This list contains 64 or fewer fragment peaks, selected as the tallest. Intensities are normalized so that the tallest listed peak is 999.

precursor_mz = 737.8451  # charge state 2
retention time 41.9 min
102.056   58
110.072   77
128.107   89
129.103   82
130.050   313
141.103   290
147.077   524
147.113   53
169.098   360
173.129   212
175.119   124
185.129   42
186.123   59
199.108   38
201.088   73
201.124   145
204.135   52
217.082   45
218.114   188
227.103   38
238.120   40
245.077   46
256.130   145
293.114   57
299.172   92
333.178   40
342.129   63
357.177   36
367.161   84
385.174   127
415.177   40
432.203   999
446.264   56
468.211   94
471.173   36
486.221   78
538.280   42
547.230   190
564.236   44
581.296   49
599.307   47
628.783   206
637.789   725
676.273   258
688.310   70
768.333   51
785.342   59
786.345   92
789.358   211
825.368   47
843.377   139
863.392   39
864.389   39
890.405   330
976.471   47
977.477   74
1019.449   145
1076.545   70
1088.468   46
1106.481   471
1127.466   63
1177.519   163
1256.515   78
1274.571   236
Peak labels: 175.119 (y1 +R), 432.203 (y3 +PC[+57.0215]), 547.230 (y4 +D), 676.273 (y5 +E), 789.358 (y6 +L), 890.405 (y7 +T), 1019.449 (y8 +E), 1106.481 (y9 +S), 1177.519 (y10 +A), 1274.571 (y11 +P), 637.789 (y11 2+), 688.310 (y12 2+ +T), 201.124 (b2 +VT), 415.177 (y3-NH3), 1088.468 (y9-H2O), 628.783 (y11-H2O 2+), 173.129 (a2), 141.103 (int PA-CO), 169.098 (int PA), 199.108 (int TP), 217.082 (int SE), 238.120 (int PAS-H2O), 245.077 (int ED), 256.130 (int PAS), 342.129 (int EDP), 357.177 (int TPAS), 385.174 (int PASE), 486.221 (int PASET), 599.307 (int PASETL), 102.056 (imm. E)
Sequence: VTPASETLEDPC[+57.0215]R (99%)
Mods: carbamidomethylation on C12; Calculated monoisotopic mass: 1473.6770 Da; Precursor error: -0.9 ppm; Share of listed intensity explained: 67%; Bond coverage: 11 of 12; Precursor neutral mass: 1473.676 Da; Order taken from the database: P11-C12

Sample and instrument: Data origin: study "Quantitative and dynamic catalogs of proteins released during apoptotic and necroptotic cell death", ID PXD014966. Material from Homo sapiens was analysed. The peptides result from digestion with trypsin. Fragmentation was carried out by HCD.